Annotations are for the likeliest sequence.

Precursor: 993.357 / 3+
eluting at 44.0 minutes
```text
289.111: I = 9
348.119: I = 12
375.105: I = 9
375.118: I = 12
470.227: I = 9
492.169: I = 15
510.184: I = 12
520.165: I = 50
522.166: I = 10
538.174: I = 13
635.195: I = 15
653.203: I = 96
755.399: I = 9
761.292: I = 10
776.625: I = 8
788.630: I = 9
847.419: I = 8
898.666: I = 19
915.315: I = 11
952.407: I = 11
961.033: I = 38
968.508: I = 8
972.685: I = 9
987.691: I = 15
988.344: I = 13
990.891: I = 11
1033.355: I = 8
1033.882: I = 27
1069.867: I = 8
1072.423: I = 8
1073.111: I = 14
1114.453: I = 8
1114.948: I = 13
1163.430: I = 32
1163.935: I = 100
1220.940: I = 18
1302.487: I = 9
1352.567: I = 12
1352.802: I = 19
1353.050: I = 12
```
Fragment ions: y18²⁺ 1163.43, y19²⁺ 1220.94, y20²⁺ 1302.49, b4 375.12, b5 538.17, b6 653.20, y18-H3PO4²⁺ 1114.45, b5-H2O 520.17, b6-H2O 635.20, a5 510.18, parent-NH3³⁺ 987.69, y18-H3PO4²⁺ iso1 1114.95
Interpretation: DGDSYDPYDFS(+79.97)DTEEEM(+15.99)PQVHT(+79.97)PK
Estimated confidence: 30%
Alternative assignments: DGDSYDPYDFSDT(+79.97)EEEM(+15.99)PQVHT(+79.97)PK (10%); DGDSYDPY(+79.97)DFSDTEEEM(+15.99)PQVHT(+79.97)PK (10%)
Localization is not certain.
Observed mass: 2977.049 Da

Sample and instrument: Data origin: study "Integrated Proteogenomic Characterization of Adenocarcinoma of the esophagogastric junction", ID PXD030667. Sample source (organism): Homo sapiens. Proteins were proteolysed with trypsin. Data were collected on autoflex.